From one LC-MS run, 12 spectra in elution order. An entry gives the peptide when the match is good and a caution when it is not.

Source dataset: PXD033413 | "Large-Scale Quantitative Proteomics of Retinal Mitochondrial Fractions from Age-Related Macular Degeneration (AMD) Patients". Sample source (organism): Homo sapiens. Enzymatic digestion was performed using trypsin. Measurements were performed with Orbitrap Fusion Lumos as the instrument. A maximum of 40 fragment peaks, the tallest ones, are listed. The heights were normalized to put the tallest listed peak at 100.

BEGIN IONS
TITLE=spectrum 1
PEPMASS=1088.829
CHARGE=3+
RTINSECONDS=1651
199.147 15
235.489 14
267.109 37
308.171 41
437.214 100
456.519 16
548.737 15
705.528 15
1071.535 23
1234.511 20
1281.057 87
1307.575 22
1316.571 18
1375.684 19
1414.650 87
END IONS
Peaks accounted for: none made
Plausible peptides: no confident match

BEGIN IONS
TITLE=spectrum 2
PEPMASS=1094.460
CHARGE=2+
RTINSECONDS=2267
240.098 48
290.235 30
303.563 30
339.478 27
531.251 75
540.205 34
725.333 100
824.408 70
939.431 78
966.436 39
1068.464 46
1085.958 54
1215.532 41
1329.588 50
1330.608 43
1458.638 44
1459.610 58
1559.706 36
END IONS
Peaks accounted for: 531.251 y5; 725.333 y7; 824.408 y8; 939.431 y9; 1068.464 y10; 1215.532 y11; 1329.588 y12; 1458.638 y13; 240.098 b2-H2O; 540.205 b6-H2O; 1085.958 p-NH3^2
Plausible peptides:
1) EQAGGDATENFEDVGHSTD[-18.0106]AR, 20%
2) EQAGGDATENFEDVGHST[-18.0106]DAR, 10%
3) EQAGGDATENFEDVGHS[-18.0106]TDAR, 5%
Positional isomers that this scan does not fully resolve.

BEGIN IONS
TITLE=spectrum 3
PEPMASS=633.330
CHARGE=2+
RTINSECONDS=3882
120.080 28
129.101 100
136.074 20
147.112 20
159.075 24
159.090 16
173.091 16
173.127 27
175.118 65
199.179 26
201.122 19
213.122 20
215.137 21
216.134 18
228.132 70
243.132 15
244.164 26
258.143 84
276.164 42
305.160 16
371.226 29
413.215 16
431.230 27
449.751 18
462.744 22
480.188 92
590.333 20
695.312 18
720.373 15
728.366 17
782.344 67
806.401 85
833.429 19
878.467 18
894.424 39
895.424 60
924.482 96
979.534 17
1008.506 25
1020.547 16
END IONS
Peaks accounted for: 480.188 y4; 695.312 y6; 782.344 y7; 895.424 y8; 1008.506 y9; 159.075 b2; 258.143 b3; 371.226 b4; 120.080 immonium F
Plausible peptides:
1) SAVLISSKPGC[+57.0215]F, 99%

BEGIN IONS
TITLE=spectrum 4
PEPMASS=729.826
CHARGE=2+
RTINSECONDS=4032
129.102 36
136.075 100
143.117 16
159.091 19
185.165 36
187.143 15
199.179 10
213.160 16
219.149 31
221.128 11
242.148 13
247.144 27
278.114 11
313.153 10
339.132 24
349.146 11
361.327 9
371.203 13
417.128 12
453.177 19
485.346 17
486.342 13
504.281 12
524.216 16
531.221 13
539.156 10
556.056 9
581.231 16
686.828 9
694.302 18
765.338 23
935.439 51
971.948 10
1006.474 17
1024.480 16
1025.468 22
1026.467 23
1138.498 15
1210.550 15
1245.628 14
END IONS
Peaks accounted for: 371.203 y3; 694.302 y5; 765.338 y6; 935.439 y8; 1006.474 y9; 339.132 b2; 453.177 b3; 524.216 b4; 581.231 b5; 129.102 y1-H2O; 242.148 int AGL; 136.075 immonium Y
Plausible peptides:
1) [+27.9949]-FYNAGLAYC[+57.0215]HSK, 90%

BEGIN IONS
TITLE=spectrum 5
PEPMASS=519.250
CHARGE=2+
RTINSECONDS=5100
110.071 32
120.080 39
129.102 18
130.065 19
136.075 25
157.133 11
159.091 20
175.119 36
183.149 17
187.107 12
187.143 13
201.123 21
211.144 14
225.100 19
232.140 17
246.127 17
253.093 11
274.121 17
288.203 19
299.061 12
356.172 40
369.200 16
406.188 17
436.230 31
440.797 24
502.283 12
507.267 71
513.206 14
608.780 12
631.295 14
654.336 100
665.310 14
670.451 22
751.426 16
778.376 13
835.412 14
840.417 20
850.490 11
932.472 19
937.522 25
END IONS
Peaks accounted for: 175.119 y1; 232.140 y2; 436.230 y4; 507.267 y5; 654.336 y6; 840.417 y7; 120.080 immonium F; 159.091 immonium W
Plausible peptides:
1) GGT[-18.0106]WFAGFGR, 85%

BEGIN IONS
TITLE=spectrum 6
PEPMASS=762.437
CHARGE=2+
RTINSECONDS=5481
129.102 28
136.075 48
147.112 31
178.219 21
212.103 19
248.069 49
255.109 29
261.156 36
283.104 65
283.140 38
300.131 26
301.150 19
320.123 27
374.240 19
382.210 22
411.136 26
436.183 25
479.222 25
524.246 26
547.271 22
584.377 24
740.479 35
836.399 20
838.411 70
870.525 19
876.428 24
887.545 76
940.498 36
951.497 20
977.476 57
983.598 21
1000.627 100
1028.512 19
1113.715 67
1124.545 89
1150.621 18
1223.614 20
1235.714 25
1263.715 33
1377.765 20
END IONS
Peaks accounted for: 147.112 y1; 261.156 y2; 374.240 y3; 584.377 y5; 740.479 y6; 887.545 y7; 1000.627 y8; 1113.715 y9; 283.104 b4; 524.246 b6; 940.498 b9; 1263.715 b12; 1377.765 b13; 129.102 y1-H2O; 870.525 y7-NH3; 983.598 y8-NH3; 255.109 a4
Plausible peptides:
1) D[-18.0106]GGAQLLFRPLLNK, 85%

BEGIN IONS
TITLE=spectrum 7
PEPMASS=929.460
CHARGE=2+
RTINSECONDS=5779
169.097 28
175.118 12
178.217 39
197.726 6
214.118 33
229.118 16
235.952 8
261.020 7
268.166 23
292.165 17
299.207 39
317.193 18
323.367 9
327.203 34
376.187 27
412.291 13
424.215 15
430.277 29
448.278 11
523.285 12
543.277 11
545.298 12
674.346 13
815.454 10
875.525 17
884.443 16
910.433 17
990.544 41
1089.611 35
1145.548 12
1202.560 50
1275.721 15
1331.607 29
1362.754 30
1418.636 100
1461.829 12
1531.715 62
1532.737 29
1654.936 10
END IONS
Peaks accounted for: 175.118 y1; 317.193 y3; 430.277 y4; 545.298 y5; 674.346 y6; 1145.548 y10; 1202.560 y11; 1331.607 y12; 1418.636 y13; 1531.715 y14; 214.118 b3; 327.203 b4; 884.443 y8-H2O; 299.207 a4; 229.118 int T[+27.9949]V
Plausible peptides:
1) GVGIISEGNET[+27.9949]VEDIAAR, 85%

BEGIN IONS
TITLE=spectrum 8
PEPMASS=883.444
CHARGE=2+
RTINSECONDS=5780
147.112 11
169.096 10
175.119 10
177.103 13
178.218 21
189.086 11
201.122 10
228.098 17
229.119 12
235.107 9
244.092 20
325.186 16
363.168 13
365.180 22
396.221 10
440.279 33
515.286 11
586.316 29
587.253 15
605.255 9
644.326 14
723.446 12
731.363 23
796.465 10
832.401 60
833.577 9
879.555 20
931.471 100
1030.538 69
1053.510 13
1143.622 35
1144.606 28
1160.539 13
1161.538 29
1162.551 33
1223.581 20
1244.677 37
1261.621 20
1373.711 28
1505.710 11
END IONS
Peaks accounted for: 147.112 y1; 515.286 y5; 644.326 y6; 832.401 y8; 931.471 y9; 1030.538 y10; 1143.622 y11; 1244.677 y12; 1373.711 y13; 189.086 b2; 228.098 b3-H2O; 605.255 b6-H2O; 201.122 int VT
Plausible peptides:
1) STGFETLVVTSED[-18.0106]GITK, 60%
2) STGFETLVVTSEDGIT[-18.0106]K, 25%
Positional isomers that this scan does not fully resolve.

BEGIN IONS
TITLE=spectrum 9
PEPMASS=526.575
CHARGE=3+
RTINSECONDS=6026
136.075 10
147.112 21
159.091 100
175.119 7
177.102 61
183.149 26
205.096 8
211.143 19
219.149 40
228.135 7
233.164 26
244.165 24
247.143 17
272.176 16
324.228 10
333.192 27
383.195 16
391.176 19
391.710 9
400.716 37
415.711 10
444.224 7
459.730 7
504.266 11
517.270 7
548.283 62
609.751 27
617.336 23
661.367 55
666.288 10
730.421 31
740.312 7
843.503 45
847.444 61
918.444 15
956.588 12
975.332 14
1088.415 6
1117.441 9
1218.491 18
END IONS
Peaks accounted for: 147.112 y1; 244.165 y2; 740.312 y6; 1117.441 y9; 1218.491 y10; 609.751 y10^2; 666.288 y11^2; 247.143 b2; 219.149 a2
Plausible peptides:
1) VFITDDFHD[-18.0106]MMPK, 55%
2) VFITD[-18.0106]DFHDMMPK, 10%
3) VFITDD[-18.0106]FHDMMPK, 10%
Positional isomers that this scan does not fully resolve.

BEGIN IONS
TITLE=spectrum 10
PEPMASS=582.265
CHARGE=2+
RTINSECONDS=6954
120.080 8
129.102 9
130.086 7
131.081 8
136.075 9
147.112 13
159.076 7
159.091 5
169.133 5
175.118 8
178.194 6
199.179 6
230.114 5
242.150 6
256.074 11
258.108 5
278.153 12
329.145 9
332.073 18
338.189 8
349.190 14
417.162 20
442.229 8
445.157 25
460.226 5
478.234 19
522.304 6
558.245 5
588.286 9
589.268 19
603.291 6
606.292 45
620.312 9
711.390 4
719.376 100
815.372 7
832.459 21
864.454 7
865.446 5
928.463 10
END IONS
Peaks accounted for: 147.112 y1; 278.153 y2; 349.190 y3; 478.234 y4; 606.292 y5; 719.376 y6; 832.459 y7; 332.073 b3; 445.157 b4; 558.245 b5; 129.102 y1-H2O; 130.086 y1-NH3; 460.226 y4-H2O; 588.286 y5-H2O; 589.268 y5-NH3; 417.162 a4; 230.114 int QE-CO; 242.150 int LQ; 258.108 int QE; 329.145 int QEA; 442.229 int LQEA
Plausible peptides:
1) C[+39.9949]GMILQEAMK, 70%

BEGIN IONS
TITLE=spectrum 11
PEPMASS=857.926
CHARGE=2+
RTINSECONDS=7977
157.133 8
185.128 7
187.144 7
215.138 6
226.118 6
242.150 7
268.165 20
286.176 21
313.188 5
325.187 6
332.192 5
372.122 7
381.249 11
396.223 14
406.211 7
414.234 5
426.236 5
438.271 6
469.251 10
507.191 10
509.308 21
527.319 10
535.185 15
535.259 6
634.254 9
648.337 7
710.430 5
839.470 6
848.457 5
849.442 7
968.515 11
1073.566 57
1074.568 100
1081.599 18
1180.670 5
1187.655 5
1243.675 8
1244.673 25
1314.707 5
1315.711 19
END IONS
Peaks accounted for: 332.192 y3; 469.251 y4; 710.430 y6; 839.470 y7; 968.515 y8; 1081.599 y9; 1180.670 y10; 372.122 b3; 535.185 b4; 634.254 b5; 507.191 a4
Plausible peptides:
1) C[+39.9949]LDYVLEELKHNAK, 70%

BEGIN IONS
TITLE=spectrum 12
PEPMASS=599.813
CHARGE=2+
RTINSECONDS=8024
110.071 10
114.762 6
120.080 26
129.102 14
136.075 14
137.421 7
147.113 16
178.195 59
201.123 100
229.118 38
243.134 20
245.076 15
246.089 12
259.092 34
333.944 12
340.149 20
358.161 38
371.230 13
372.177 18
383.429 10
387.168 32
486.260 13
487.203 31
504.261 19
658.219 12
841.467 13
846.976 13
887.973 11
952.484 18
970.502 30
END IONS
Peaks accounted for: 147.113 y1; 486.260 y4; 841.467 y7; 970.502 y8; 229.118 b2; 358.161 b3; 487.203 b4; 129.102 y1-H2O; 371.230 y3-H2O; 340.149 b3-H2O; 201.123 a2; 243.134 int IE; 259.092 int EE; 372.177 int IEE
Plausible peptides:
1) DIEEIID[-18.0106]ELK, 55%
2) DIEEIIDE[-18.0106]LK, 35%
Positional isomers that this scan does not fully resolve.